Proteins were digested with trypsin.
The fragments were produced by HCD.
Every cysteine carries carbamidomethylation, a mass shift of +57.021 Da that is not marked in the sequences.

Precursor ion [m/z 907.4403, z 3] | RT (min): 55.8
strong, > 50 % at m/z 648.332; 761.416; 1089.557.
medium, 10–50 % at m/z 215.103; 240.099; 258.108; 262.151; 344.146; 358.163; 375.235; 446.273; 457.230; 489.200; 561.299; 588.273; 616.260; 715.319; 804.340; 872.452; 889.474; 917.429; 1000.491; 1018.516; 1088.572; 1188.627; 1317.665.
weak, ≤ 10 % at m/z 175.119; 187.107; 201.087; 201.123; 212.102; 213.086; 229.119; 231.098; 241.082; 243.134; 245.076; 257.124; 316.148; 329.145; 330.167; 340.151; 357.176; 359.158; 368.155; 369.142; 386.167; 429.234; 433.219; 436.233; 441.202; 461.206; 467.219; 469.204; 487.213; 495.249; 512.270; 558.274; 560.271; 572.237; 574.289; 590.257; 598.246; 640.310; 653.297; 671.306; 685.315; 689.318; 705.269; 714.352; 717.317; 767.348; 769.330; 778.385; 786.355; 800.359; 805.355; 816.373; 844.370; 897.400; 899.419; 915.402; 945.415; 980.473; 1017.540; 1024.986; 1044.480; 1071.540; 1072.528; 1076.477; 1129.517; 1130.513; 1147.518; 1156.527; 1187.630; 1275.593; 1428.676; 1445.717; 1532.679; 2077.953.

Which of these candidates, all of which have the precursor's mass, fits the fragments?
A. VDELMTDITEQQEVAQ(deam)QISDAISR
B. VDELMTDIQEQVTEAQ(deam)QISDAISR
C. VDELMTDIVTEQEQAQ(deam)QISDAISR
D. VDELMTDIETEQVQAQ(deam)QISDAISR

Final answer: A, VDELMTDITEQQEVAQ(deam)QISDAISR. Matching b and y ions: 22 for A, 17 for B, 17 for C and 18 for D.

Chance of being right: 0.99
Peaks accounted for: 648.332: y6, 1089.557: y10, 761.416: y7, 889.474: y8, 1018.516: y9, 262.151: y2, 446.273: y4, 344.146: b3, 1188.627: y11, 561.299: y5, 917.429: b8, 457.230: b4, 804.340: b7, 588.273: b5, 215.103: b2, 358.163: DEL internal, 375.235: y3, 872.452: y8-NH3, 240.099: EQ-H2O internal, 1317.665: y12, 258.108: EQ internal, 489.200: DELM internal, 689.318: b6, 671.306: b6-H2O, 257.124: QQ internal, 175.119: y1, 245.076: DE internal, 899.419: b8-H2O, 436.233: y8-H2O 2+, 487.213: TEQQ internal, 357.176: QEV internal, 429.234: a4, 386.167: EQQ internal, 1532.679: b13, 1071.540: y10-H2O, 1072.528: y10-NH3, 201.087: AQ(deam) internal, 778.385: y14-H2O 2+, 1147.518: b10, 461.206: LMTD internal, 1130.513: b10-H2O isotope, 359.158: TEQ internal, 560.271: a5, 1129.517: b10-H2O, 187.107: a2, 231.098: TE internal, 243.134: EL internal, 368.155: EQQ-H2O internal, 201.123: IS internal, 340.151: DEL-H2O internal, 330.167: TDI internal, 1445.717: y13, 329.145: AQ(deam)Q internal, 229.119: DI internal, 316.148: a3, 213.086: TE-H2O internal